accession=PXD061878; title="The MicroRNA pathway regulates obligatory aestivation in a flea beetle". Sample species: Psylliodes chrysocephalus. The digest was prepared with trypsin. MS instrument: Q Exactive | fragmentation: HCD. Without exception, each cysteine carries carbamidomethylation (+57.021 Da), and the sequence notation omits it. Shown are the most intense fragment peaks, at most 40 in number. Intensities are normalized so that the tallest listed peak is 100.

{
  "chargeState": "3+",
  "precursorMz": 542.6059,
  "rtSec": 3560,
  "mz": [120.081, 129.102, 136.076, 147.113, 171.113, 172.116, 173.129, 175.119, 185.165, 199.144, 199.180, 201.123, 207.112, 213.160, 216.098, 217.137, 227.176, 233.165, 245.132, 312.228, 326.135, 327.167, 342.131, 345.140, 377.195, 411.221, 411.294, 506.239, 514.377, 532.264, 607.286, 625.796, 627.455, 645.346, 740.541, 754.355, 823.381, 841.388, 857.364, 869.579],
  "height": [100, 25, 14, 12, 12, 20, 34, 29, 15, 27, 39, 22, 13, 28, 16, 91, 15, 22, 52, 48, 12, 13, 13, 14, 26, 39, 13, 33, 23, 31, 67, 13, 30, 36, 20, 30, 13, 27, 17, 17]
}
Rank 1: MILPTGATSFTEAMR
Reliability: 99%
Could also be: none
Modified residues: none
Molecular formula: C70H116N18O22S2
Theoretical neutral mass: 1624.7953 Da
Precursor mass error: +0.4 ppm
Cleavages seen: 7 of 14
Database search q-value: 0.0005
Protein's organism: Psylliodes chrysocephalus
Measured neutral mass: 1624.796 Da
Cleavage: one end was not made by the enzyme
Fragment ions: imm F (120.081) | y1 (175.119) | internal IL-CO (199.180) | a2 (217.137) | internal IL (227.176) | b2 (245.132) | internal PTGA (327.167) | y3 (377.195) | y4 (506.239) | y5 (607.286) | y12-H2O^2 (625.796) | y6 (754.355) | y7-H2O (823.381) | y7 (841.388)